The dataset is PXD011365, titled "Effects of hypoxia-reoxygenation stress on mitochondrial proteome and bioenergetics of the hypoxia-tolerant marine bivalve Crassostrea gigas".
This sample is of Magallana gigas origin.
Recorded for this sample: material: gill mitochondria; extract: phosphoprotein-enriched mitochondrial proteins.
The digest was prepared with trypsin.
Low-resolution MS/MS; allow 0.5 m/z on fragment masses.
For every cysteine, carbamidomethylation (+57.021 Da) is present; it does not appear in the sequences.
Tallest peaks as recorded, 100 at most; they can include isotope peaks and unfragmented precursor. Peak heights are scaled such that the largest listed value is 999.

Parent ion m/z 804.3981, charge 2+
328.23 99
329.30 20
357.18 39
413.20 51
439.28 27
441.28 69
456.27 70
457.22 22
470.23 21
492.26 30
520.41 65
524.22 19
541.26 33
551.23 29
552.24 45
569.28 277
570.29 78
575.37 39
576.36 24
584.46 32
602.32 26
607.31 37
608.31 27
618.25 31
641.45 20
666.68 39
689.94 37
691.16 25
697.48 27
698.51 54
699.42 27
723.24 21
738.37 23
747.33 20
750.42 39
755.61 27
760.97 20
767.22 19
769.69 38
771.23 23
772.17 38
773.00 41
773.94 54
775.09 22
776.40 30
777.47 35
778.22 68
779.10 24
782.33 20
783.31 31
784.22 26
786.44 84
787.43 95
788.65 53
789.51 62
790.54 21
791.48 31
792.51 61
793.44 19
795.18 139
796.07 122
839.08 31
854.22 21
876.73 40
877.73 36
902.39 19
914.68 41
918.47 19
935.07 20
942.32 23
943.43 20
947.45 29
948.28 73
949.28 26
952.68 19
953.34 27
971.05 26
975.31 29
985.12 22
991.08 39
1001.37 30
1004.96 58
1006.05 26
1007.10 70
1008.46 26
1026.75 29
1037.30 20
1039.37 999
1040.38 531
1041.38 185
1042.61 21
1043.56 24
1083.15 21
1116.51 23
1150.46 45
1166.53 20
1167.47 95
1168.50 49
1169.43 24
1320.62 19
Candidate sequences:
- VLDLQPM[+15.9949]GMDGFLR, fairly confident
Monoisotopic mass: 1606.7847 Da | Intensity explained: 46% | Bond coverage: 8 of 13 | Neutral mass: 1606.782 Da | Residues whose order the peaks leave open: V1-D3, M7-G8, G11-F12, L13-R14
Peak identities: y9 = 1039.37, y9 iso1 = 1040.38, b5 = 569.28, b3 = 328.23, y10 = 1167.47, b5 iso1 = 570.29, b4 = 441.28, a4 = 413.20, y10 iso1 = 1168.50, b5-NH3 = 552.24, y10-NH3 = 1150.46, y5 = 607.31, a5 = 541.26, b9 = 1001.37, y4 = 492.26, b5-H2O = 551.23, b10 = 1116.51, y8 = 942.32, y6 = 738.37, b12 = 1320.62